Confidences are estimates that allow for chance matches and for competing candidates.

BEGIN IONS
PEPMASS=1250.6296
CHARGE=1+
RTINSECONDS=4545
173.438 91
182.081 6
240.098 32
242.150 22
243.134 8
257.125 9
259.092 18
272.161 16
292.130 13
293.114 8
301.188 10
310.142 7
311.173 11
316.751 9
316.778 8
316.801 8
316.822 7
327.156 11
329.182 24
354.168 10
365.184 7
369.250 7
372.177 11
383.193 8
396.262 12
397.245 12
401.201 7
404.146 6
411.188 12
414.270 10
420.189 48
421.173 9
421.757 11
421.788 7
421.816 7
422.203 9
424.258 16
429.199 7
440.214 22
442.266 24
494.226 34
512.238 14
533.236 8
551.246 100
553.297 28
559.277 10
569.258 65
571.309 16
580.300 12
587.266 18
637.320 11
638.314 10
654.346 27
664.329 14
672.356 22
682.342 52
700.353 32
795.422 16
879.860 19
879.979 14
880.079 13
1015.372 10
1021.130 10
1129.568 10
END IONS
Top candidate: EELGTGLIQQY (0.99)
Calculated mass: 1249.6190 Da
Bond coverage: 7 of 10
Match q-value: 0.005
Protein's organism: Homo sapiens
Residues whose order the peaks leave open: T5-G6, I8-Q9
Fragment matches: y(1)+ = 182.081 | y(2)+ = 310.142 | b(2)+ = 259.092 | b(3)+ = 372.177 | b(4)+ = 429.199 | b(6)+ = 587.266 | b(7)+ = 700.353 | y(2)-H2O+ = 292.130 | y(3)-H2O+ = 420.189 | b(5)-H2O+ = 512.238 | b(6)-H2O+ = 569.258 | b(7)-H2O+ = 682.342 | b(8)-H2O+ = 795.422 | a(4)+ = 401.201 | a(7)+ = 672.356 | int LGT = 272.161 | int LGTG = 329.182

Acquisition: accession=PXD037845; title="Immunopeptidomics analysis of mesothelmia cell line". The sample comes from Homo sapiens. The peptides went into the measurement without being digested by a protease. MS/MS acquired on Orbitrap Fusion.